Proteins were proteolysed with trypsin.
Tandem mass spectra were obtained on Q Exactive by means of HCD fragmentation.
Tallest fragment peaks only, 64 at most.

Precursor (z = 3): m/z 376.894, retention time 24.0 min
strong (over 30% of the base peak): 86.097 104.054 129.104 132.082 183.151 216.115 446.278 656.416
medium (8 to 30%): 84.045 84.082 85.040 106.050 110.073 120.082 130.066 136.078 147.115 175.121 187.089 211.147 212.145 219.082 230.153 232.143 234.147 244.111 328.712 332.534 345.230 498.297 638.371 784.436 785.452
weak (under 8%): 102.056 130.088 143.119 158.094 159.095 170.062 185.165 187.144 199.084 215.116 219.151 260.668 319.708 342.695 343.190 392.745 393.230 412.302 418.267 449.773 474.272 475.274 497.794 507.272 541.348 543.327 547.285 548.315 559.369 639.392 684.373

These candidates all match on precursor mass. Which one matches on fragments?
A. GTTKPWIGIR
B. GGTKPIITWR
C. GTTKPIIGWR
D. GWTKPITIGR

GWTKPITIGR, listed as D.

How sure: 99%
Peak labels: 656.416 y6; 86.097 immonium L/I; 216.115 a2; 446.278 y4; 84.082 immonium K-NH3; 345.230 y3; 244.111 b2; 232.143 y2; 328.712 y6++; 175.121 y1; 159.095 immonium W; 559.369 y5; 319.708 y6-H2O++; 639.392 y6-NH3; 158.094 y1-NH3; 541.348 y5-H2O; 215.116 y2-NH3